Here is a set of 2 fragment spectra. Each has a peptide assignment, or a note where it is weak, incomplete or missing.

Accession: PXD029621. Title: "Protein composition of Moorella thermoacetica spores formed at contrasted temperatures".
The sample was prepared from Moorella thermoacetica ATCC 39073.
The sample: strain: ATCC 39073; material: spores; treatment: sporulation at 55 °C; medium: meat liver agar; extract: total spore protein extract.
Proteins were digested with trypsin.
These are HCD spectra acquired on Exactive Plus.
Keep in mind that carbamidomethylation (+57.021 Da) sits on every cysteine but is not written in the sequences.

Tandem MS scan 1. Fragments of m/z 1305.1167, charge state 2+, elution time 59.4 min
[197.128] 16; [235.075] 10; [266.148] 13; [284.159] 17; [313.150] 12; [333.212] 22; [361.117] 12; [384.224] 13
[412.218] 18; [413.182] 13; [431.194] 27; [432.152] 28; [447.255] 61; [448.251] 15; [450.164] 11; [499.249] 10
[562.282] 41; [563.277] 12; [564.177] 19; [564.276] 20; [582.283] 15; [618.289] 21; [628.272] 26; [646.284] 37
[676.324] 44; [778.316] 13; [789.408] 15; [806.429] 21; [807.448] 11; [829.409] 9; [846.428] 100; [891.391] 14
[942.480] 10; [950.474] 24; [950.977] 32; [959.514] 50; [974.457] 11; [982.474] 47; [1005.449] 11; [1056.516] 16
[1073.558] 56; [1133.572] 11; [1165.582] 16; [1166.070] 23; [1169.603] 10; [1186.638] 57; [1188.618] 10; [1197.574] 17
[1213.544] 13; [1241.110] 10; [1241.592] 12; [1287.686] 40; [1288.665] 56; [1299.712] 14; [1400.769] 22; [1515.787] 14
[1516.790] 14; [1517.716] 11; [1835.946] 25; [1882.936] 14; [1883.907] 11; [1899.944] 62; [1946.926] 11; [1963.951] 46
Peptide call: SGAPVSM(ox)PGMM(diox)DTILNLGLNDNSVK (0.50); else SGAPVSM(ox)PGM(diox)MDTILNLGLNDNSVK (0.35)
These differ only in where the modification sits.
Precursor neutral mass: 2608.219 Da
Ion assignments (best match): 197.13 -> internal PV | 235.08 -> internal SM(ox) | 266.15 -> internal PVS-H2O | 284.16 -> internal PVS | 313.15 -> b4 | 333.21 -> y3 | 384.22 -> a5 | 412.22 -> b5 | 431.19 -> internal PVSM(ox) | 447.26 -> y4 | 499.25 -> b6 | 562.28 -> y5 | 564.18 -> internal PGMM(diox)D | 582.28 -> b7-CH4SO | 618.29 -> a7 | 628.27 -> b7-H2O | 646.28 -> b7 | 676.32 -> y6 | 789.41 -> y7 | 829.41 -> y8-NH3 | 846.43 -> y8 | 942.48 -> y9-NH3 | 959.51 -> y9 | 982.47 -> y18^2 | 1073.56 -> y10 | 1169.60 -> y11-NH3 | 1186.64 -> y11 | 1197.57 -> y22^2 | 1299.71 -> y12 | 1400.77 -> y13 | 1515.79 -> y14 | 1516.79 -> y14+i | 1946.93 -> y18-NH3 | 1963.95 -> y18

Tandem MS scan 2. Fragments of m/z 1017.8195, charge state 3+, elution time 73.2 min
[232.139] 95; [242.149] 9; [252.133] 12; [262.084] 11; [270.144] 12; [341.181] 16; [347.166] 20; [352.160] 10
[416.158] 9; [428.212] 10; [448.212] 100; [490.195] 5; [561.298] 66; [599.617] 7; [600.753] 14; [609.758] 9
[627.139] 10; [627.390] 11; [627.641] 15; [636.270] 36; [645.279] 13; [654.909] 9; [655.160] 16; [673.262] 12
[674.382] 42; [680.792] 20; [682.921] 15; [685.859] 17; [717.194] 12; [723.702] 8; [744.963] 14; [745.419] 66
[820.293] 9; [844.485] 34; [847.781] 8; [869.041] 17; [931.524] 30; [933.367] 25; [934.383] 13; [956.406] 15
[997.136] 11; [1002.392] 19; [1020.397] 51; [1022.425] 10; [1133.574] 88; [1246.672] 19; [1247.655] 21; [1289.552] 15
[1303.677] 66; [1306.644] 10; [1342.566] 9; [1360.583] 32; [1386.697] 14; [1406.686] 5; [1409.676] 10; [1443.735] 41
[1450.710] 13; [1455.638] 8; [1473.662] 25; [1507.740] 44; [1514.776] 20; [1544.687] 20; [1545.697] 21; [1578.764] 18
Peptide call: GGPGMQEM(diox)LSPTAALAGM(ox)GLDSSVALITDGR (0.55); else GGPGM(diox)QEMLSPTAALAGM(ox)GLDSSVALITDGR (0.30)
These differ only in where the modification sits.
Precursor neutral mass: 3050.437 Da
Ion assignments (best match): 232.14 -> y2 | 242.15 -> internal LAG | 252.13 -> internal PTA-H2O | 262.08 -> internal GM(ox)G | 270.14 -> internal PTA | 341.18 -> internal PTAA | 347.17 -> y3 | 448.21 -> y4 | 561.30 -> y5 | 674.38 -> y6 | 745.42 -> y7 | 820.29 -> b8 | 844.49 -> y8 | 931.52 -> y9 | 933.37 -> b9 | 1002.39 -> b10-H2O | 1020.40 -> b10 | 1133.57 -> y11 | 1246.67 -> y12 | 1289.55 -> b13 | 1303.68 -> y13 | 1342.57 -> b14-H2O | 1360.58 -> b14 | 1443.74 -> y15-CH4SO | 1450.71 -> y14 | 1455.64 -> b15-H2O | 1473.66 -> b15 | 1507.74 -> y15 | 1514.78 -> y16-CH4SO | 1544.69 -> b16 | 1545.70 -> b16+i | 1578.76 -> y16